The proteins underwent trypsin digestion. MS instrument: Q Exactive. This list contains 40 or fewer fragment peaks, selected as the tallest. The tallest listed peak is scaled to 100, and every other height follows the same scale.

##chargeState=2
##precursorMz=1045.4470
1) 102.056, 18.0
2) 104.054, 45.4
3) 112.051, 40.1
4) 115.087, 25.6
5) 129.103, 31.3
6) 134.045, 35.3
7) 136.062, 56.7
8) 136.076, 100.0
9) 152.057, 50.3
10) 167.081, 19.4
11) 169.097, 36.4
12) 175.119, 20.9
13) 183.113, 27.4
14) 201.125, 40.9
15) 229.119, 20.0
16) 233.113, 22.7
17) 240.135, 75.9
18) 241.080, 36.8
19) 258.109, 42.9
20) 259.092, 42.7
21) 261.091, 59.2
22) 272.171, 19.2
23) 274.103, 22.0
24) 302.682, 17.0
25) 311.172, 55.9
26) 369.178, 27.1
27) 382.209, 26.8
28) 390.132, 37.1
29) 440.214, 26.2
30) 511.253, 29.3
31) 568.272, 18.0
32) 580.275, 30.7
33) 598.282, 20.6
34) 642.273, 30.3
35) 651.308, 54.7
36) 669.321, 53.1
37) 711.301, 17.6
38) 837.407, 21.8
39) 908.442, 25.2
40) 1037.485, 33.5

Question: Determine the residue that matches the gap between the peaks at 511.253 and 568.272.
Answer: The peaks are 57.019 apart, matching glycine (G) with residue mass 57.021.

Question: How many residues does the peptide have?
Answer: 22 amino acid residues.

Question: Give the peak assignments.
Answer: {"y1 +D": 134.045, "y2 +V": 233.113, "b2 +AP": 169.097, "b3 +A": 240.135, "b4 +A": 311.172, "b5 +A": 382.209, "b6 +E": 511.253, "b7 +G": 568.272, "b8 +T": 669.321, "b10 +PA": 837.407, "b11 +A": 908.442, "b12 +E": 1037.485, "b8-H2O": 651.308, "internal AEG": 258.109, "internal TGD": 274.103, "internal PAAE": 369.178, "internal MEE": 390.132, "internal PAAAE": 440.214, "imm E": 102.056, "imm M": 104.054}

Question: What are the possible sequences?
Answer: APAAAEGTPAAETGDSAMEEVD
Probability correct: 99%
Not ruled out: none

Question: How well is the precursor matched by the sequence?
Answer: By calculation the m/z is 1045.4470, which means an error of 0.0 ppm.